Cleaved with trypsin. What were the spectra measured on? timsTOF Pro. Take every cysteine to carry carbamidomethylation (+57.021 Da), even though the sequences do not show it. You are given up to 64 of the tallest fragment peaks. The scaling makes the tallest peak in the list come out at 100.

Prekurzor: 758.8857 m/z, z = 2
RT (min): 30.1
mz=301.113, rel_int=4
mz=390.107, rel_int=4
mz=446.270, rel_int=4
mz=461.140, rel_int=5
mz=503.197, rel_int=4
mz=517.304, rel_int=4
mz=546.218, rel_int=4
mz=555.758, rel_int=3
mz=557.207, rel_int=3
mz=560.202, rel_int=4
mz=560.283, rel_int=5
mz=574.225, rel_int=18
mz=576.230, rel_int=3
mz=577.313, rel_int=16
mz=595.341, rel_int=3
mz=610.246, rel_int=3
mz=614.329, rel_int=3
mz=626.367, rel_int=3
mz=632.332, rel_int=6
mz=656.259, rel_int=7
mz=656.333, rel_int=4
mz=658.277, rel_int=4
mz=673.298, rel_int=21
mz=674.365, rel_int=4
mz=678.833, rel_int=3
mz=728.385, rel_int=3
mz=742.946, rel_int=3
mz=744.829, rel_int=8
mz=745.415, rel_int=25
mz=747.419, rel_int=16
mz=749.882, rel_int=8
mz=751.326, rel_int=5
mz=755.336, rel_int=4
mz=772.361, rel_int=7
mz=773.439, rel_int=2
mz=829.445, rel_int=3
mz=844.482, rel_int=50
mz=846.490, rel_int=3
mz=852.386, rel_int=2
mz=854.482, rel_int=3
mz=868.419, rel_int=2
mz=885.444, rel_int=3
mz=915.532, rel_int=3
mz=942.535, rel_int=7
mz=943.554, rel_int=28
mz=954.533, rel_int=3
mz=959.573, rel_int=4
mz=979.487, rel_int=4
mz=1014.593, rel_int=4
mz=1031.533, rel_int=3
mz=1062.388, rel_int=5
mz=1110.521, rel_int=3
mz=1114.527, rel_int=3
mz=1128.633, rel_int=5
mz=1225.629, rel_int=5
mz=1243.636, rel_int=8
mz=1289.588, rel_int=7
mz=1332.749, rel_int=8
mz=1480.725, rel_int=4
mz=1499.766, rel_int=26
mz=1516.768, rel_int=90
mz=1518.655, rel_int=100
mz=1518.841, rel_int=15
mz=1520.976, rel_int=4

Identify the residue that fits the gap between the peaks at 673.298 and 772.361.
Delta = 99.063; match: valine (V) (residue mass 99.068).

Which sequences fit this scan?
1. LCDNAVVLDATGIR (99%)

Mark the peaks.
| m/z | ion |
|---|---|
| 1516.768 | parent |
| 844.482 | y8 |
| 943.554 | y9 |
| 745.415 | y7 |
| 673.298 | b6 |
| 574.225 | b5 |
| 749.882 | parent-H2O 2+ |
| 772.361 | b7 |
| 656.259 | b6-NH3 |
| 632.332 | y6 |
| 1128.633 | y11 |
| 461.140 | int CDNA |
| 517.304 | y5 |
| 1014.593 | y10 |
| 755.336 | b7-NH3 |
| 446.270 | y4 |
| 301.113 | int DNA |
| 390.107 | int CDN |
| 728.385 | y7-NH3 |
| 614.329 | y6-H2O |
| 885.444 | b8 |
| 868.419 | b8-NH3 |